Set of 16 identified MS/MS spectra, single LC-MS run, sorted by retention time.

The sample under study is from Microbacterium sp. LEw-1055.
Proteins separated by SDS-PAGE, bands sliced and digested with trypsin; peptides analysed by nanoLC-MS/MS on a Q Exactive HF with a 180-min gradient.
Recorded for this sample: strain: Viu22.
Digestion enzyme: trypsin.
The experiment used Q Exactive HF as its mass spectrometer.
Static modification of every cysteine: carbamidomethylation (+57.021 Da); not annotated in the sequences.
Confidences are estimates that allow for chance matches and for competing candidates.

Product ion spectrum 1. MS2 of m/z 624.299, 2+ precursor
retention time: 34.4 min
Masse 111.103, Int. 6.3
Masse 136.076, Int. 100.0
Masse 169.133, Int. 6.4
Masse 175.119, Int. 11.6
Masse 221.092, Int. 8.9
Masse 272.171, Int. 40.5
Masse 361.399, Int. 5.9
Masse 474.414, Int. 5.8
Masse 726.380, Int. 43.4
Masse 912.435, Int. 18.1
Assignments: [(175.119, "y1 +R"), (272.171, "y2 +P"), (726.380, "y6"), (912.435, "y8 +GE"), (221.092, "internal YG"), (136.076, "imm(Y)")]
Best candidate: ATYGEPVEEPR (probable)

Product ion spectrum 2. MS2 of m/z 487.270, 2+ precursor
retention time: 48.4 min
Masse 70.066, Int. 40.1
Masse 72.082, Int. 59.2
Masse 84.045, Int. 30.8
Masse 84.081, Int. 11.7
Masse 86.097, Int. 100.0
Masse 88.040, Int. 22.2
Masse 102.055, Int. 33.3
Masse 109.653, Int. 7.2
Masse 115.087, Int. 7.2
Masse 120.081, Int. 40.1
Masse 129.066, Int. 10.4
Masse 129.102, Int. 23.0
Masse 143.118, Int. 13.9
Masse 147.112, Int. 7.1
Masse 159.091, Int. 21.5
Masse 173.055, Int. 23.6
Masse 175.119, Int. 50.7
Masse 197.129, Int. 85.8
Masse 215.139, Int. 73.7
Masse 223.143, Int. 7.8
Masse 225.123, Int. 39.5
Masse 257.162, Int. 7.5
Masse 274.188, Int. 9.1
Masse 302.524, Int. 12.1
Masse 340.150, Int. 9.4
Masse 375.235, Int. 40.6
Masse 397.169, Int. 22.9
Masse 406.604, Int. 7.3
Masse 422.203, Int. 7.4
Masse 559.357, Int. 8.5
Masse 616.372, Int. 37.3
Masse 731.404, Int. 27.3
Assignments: [(175.119, "y1 +R"), (274.188, "y2 +V"), (375.235, "y3 +T"), (559.357, "y5 +AL"), (616.372, "y6 +G"), (731.404, "y7 +D"), (257.162, "y2-NH3"), (225.123, "b2-H2O"), (340.150, "b3-H2O"), (397.169, "b4-H2O"), (102.055, "a1"), (215.139, "a2"), (129.066, "internal GA"), (173.055, "internal DG"), (72.082, "imm(V)"), (84.045, "imm(E-H2O)"), (86.097, "imm(L/I)"), (88.040, "imm(D)")]
Best candidate: ELDGALTVR (confident)

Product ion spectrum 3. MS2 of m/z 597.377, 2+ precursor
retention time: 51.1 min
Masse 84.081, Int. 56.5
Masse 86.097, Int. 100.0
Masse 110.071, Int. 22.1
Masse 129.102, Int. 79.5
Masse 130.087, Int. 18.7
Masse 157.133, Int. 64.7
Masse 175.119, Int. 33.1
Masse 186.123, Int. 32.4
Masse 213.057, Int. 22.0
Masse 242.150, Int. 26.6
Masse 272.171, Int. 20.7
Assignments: [(175.119, "y1 +R"), (272.171, "y2 +P"), (242.150, "b3 +ALG"), (157.133, "a2"), (86.097, "imm(L/I)")]
Best candidate: ALGVVLNRVPR (probable)

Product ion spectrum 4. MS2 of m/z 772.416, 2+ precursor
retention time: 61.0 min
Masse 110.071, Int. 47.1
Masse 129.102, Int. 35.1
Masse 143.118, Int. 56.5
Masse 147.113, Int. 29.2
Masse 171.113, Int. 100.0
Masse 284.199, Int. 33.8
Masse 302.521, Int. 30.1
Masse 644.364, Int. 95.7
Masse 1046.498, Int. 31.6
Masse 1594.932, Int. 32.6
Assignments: [(147.113, "y1 +K"), (644.364, "y6"), (1046.498, "y10"), (171.113, "b2 +AV"), (284.199, "b3 +L"), (129.102, "y1-H2O"), (143.118, "a2")]
Best candidate: AVLTLSEGEPVTAEK (probable)

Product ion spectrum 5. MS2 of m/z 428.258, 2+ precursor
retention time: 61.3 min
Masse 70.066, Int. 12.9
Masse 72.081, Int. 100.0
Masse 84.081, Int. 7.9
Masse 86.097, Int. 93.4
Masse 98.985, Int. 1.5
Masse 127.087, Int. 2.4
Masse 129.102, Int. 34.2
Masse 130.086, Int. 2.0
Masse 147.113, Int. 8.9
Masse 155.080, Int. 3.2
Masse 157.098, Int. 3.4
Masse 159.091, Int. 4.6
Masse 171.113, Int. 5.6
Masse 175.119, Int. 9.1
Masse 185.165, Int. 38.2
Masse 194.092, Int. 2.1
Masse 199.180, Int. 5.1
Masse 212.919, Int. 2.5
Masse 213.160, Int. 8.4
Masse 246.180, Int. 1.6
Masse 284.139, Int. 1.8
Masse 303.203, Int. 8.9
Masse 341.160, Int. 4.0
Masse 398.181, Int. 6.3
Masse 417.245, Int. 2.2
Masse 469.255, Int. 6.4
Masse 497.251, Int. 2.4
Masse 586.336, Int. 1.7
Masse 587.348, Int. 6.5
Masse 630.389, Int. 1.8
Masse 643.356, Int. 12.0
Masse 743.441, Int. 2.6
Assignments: [(147.113, "y1 +K"), (246.180, "y2 +V"), (303.203, "y3 +G"), (586.336, "y5 +PW"), (643.356, "y6 +G"), (213.160, "b2 +VL"), (129.102, "y1-H2O"), (130.086, "y1-NH3"), (185.165, "a2"), (127.087, "internal GP-CO"), (155.080, "internal GP"), (157.098, "internal GV"), (171.113, "internal LG"), (284.139, "internal PW"), (341.160, "internal GPW"), (398.181, "internal GPWG"), (70.066, "imm(P)"), (72.081, "imm(V)"), (84.081, "imm(K-NH3)"), (86.097, "imm(L/I)"), (159.091, "imm(W)")]
Best candidate: VLGPWGVK (confident)

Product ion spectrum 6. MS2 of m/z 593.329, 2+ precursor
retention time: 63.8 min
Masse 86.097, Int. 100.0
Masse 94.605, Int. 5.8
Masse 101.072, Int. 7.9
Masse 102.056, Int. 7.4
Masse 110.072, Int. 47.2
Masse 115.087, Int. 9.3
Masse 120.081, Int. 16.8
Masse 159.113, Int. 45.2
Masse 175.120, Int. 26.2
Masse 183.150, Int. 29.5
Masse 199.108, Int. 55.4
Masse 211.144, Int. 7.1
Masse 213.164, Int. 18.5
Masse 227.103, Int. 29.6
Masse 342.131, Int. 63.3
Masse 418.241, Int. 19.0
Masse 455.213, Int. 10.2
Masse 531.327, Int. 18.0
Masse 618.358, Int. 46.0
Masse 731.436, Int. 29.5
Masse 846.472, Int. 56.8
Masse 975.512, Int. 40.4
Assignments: [(175.120, "y1 +R"), (418.241, "y4 +ATA"), (531.327, "y5 +L"), (618.358, "y6 +S"), (731.436, "y7 +L"), (846.472, "y8 +D"), (975.512, "y9 +E"), (211.144, "b2 +LP"), (455.213, "b4 +ED"), (183.150, "a2"), (199.108, "internal PE-CO"), (227.103, "internal PE"), (342.131, "internal PED"), (86.097, "imm(L/I)"), (102.056, "imm(E)")]
Best candidate: LPEDLSLATAR (confident)

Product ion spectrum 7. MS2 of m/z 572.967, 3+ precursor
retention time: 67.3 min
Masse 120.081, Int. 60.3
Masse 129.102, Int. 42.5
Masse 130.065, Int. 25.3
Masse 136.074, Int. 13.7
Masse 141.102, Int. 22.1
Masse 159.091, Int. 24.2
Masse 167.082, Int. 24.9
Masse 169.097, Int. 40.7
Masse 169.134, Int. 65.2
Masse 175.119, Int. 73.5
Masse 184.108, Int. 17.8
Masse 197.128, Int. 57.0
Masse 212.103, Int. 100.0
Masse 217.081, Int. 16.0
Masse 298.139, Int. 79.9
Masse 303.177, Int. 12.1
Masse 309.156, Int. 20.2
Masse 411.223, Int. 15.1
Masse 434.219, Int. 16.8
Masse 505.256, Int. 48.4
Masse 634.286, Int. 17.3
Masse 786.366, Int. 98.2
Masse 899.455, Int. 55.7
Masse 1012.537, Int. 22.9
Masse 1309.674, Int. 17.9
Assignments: [(175.119, "y1 +R"), (303.177, "y2 +Q"), (434.219, "y3 +M"), (505.256, "y4 +A"), (786.366, "y7 +GSH"), (899.455, "y8 +L"), (1012.537, "y9 +L"), (1309.674, "y12 +PAE"), (197.128, "b2 +VP"), (169.134, "a2"), (141.102, "internal PA-CO"), (169.097, "internal PA"), (184.108, "internal PN-CO"), (212.103, "internal PN"), (298.139, "internal PAE"), (309.156, "internal PPN"), (411.223, "internal PAEL")]
Best candidate: VPPNPAELLGSHAMQR (confident)

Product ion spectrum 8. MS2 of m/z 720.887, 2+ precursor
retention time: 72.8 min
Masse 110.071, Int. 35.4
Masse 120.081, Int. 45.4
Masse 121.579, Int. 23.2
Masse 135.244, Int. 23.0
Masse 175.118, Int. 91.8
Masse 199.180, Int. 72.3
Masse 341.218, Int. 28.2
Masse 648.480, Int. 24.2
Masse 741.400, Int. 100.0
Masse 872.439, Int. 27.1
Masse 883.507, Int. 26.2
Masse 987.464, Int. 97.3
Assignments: [(175.118, "y1 +R"), (741.400, "y7"), (872.439, "y8 +M"), (987.464, "y9 +D"), (341.218, "b4"), (199.180, "a2")]
Best candidate: LLGGIDMPQAGNVR (probable)

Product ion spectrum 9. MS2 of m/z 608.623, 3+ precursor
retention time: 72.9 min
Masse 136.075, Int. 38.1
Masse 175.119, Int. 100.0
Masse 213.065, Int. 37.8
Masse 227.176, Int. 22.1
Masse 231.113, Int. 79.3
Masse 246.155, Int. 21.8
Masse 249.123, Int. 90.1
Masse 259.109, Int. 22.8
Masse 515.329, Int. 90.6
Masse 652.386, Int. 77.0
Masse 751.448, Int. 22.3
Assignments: [(175.119, "y1 +R"), (246.155, "y2 +A"), (515.329, "y5 +GVL"), (652.386, "y6 +H"), (751.448, "y7 +V"), (259.109, "b2-H2O"), (249.123, "a2")]
Best candidate: EFSTDDSGSFVHGVLAR (probable)

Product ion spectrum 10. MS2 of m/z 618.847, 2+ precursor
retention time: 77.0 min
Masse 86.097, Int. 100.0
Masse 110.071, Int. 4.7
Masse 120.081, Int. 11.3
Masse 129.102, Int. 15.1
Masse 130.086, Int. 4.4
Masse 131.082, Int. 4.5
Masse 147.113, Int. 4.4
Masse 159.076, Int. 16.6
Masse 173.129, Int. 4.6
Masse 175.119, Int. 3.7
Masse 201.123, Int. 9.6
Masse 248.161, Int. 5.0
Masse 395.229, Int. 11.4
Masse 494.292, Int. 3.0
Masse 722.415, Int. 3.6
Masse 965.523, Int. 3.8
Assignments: [(147.113, "y1 +K"), (248.161, "y2 +T"), (395.229, "y3 +F"), (494.292, "y4 +V"), (722.415, "y6 +EV"), (965.523, "y9 +SGV"), (159.076, "b2 +TG"), (129.102, "y1-H2O"), (130.086, "y1-NH3"), (131.082, "a2"), (173.129, "internal LS-CO"), (201.123, "internal LS"), (86.097, "imm(L/I)"), (120.081, "imm(F)")]
Best candidate: TGLSGVEVVFTK (confident)

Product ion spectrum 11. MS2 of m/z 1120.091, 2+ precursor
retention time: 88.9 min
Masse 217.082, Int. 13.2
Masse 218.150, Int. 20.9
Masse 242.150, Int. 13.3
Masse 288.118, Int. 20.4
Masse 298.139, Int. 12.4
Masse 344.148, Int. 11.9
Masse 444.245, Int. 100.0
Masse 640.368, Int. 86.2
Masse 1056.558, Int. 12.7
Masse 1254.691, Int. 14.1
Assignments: [(218.150, "y2 +AK"), (444.245, "y4 +PE"), (640.368, "y6 +PV"), (1056.558, "y10"), (1254.691, "y12 +VV"), (242.150, "b2 +LQ"), (217.082, "internal SE"), (288.118, "internal SEA"), (298.139, "internal PEA"), (344.148, "internal DEV")]
Best candidate: LQSEAIDEVVVTDTVPVPEAK (probable)

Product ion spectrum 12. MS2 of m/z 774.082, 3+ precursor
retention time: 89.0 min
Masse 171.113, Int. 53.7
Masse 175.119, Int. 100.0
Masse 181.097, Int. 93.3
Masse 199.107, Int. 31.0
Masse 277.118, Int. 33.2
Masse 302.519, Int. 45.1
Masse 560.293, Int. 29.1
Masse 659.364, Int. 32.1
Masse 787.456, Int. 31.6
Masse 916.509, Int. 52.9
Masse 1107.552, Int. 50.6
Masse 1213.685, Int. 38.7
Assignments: [(175.119, "y1 +R"), (787.456, "y7"), (916.509, "y8 +E"), (1213.685, "y11 +PTV"), (560.293, "b4"), (659.364, "b5 +V"), (1107.552, "b9"), (171.113, "internal VA"), (181.097, "internal PT-H2O"), (199.107, "internal PT")]
Best candidate: RFQQVYVGEPTVEDTVAILR (probable)

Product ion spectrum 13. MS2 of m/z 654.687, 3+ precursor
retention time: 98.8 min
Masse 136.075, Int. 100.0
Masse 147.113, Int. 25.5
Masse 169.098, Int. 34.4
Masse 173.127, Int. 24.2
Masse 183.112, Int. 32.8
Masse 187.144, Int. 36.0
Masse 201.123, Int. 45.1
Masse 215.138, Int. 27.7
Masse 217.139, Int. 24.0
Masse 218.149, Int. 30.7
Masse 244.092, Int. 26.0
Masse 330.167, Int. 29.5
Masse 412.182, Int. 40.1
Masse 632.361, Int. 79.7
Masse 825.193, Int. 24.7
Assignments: [(147.113, "y1 +K"), (218.149, "y2 +A"), (632.361, "y6"), (201.123, "b2 +LS"), (330.167, "b3 +E"), (183.112, "b2-H2O"), (173.127, "a2"), (169.098, "internal PA"), (187.144, "internal TI-CO"), (215.138, "internal TI"), (244.092, "internal GGE"), (412.182, "internal PAGGE"), (136.075, "imm(Y)")]
Best candidate: LSELYPAGGEVTISDLVAK (probable)

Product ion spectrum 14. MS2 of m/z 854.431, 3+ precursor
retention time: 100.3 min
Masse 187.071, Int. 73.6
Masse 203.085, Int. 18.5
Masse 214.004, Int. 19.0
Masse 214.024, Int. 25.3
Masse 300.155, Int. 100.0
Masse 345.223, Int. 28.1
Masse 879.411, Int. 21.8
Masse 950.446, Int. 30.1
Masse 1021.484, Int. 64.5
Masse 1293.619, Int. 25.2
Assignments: [(345.223, "y3 +AVR"), (879.411, "y7"), (950.446, "y8 +A"), (1021.484, "y9 +A"), (187.071, "b2 +DA"), (300.155, "b3 +L")]
Best candidate: DALVAELADQDKTGLAAEEFEAVR (probable)

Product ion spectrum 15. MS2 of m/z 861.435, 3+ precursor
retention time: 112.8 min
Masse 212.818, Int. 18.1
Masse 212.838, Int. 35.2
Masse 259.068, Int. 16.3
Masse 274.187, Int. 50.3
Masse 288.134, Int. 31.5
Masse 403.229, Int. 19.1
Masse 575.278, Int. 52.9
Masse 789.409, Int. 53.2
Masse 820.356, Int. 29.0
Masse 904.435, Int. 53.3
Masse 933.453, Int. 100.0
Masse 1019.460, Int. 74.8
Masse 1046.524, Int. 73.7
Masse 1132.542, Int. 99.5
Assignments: [(274.187, "y2 +VR"), (403.229, "y3 +E"), (575.278, "y5 +GD"), (789.409, "y7 +TL"), (904.435, "y8 +D"), (1019.460, "y9 +D"), (1132.542, "y10 +I"), (820.356, "b8"), (1046.524, "b10 +II")]
Best candidate: EAAHPEANIIFGTVIDDTLGDEVR (probable)

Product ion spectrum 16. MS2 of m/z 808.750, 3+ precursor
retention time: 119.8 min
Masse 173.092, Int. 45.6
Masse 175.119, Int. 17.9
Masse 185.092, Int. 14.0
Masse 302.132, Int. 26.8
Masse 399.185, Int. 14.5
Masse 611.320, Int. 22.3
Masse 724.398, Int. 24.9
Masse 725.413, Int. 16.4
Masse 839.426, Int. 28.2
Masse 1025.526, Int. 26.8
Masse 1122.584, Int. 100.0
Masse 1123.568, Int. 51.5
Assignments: [(175.119, "y1 +R"), (611.320, "y5"), (724.398, "y6 +I"), (839.426, "y7 +D"), (1025.526, "y9 +SV"), (1122.584, "y10 +P"), (173.092, "b2 +TA"), (302.132, "b3 +E"), (185.092, "internal PS"), (399.185, "internal PSVD")]
Best candidate: TAEFPVLTGTDGIPSVDISTFTR (probable)